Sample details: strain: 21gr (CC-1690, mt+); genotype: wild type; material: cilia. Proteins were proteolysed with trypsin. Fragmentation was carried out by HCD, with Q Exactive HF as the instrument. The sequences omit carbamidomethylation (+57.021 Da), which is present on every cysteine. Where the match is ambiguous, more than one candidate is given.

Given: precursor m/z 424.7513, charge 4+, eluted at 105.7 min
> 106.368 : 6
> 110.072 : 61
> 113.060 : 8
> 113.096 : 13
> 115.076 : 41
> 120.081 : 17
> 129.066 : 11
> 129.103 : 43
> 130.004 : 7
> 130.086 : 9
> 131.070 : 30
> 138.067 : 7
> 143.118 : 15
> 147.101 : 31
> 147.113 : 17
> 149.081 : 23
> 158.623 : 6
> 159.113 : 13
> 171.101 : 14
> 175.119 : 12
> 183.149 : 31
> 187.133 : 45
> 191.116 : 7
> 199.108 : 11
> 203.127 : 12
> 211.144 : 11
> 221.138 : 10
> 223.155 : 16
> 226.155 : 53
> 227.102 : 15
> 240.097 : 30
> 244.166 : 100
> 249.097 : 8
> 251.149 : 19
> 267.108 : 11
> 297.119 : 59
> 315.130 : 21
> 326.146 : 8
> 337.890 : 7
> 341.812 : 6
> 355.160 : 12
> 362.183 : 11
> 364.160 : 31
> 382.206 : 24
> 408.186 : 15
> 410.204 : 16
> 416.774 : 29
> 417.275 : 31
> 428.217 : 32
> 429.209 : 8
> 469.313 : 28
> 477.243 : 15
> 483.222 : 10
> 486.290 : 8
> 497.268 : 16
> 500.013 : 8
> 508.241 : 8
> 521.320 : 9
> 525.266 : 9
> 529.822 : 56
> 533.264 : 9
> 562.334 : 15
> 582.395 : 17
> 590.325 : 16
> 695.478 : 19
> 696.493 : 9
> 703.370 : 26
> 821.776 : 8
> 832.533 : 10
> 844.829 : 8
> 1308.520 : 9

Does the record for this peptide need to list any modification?
None to report.

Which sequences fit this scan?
{"EQGLPIPEHLLPKPK": "99%"}

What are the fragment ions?
147.113 (y1), 244.166 (y2), 469.313 (y4), 582.395 (y5), 695.478 (y6), 832.533 (y7), 416.774 (y7^2), 529.822 (y9^2), 315.130 (b3), 428.217 (b4), 525.266 (b5), 129.103 (y1-H2O), 130.086 (y1-NH3), 226.155 (y2-H2O), 240.097 (b2-H2O), 297.119 (b3-H2O), 410.204 (b4-H2O), 508.241 (b5-NH3), 364.160 (internal PEH), 477.243 (internal IPEH), 110.072 (immonium H), 417.275 (y7^2+i)

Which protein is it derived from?
Uncharacterized protein (CHLRE_12g513650v5, A8JHA7), residues 120 to 134.

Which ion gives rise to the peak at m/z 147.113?
m/z 147.113 is labelled y1, which refers to the last residue (K), charge 1+.

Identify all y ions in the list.
y1, y2, y4, y5, y6, y7 and y9.